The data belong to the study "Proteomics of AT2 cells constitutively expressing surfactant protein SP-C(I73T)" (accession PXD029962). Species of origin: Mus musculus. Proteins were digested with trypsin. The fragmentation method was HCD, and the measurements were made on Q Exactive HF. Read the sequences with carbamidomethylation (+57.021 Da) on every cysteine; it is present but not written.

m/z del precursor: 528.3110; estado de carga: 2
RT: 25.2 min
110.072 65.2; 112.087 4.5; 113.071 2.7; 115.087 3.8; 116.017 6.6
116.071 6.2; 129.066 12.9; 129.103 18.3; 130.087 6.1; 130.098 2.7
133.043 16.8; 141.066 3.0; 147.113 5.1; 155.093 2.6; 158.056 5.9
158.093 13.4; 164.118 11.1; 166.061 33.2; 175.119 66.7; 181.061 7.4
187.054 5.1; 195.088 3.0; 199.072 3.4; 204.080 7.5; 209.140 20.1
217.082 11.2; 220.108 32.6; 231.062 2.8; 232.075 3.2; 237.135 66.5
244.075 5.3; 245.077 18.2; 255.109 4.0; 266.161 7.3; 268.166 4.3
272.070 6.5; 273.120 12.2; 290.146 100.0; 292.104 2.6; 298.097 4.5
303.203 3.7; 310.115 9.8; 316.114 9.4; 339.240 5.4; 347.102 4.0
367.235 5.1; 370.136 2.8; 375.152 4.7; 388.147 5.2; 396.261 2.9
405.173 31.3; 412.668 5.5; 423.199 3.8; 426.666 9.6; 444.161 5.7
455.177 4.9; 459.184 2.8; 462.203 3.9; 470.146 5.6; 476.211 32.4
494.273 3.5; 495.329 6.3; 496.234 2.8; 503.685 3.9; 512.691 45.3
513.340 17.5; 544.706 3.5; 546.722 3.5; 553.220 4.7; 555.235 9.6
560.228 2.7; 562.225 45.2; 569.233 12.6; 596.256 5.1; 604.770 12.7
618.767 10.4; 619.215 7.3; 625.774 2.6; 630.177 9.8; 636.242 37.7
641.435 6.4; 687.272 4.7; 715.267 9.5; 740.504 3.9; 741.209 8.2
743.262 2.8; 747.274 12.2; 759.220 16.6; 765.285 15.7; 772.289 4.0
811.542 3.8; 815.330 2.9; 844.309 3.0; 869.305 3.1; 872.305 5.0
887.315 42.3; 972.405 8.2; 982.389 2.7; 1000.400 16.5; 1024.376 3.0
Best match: DEAVKPLGVK
Estimated confidence: 0.75
Next best: anything else (0.25)
Labelled peaks: y1 (147.113) | y3 (303.203) | y5 (513.340) | y6 (641.435) | y7 (740.504) | y8 (811.542) | b2 (245.077) | b3 (316.114) | y1-H2O (129.103) | y1-NH3 (130.087) | a2 (217.082)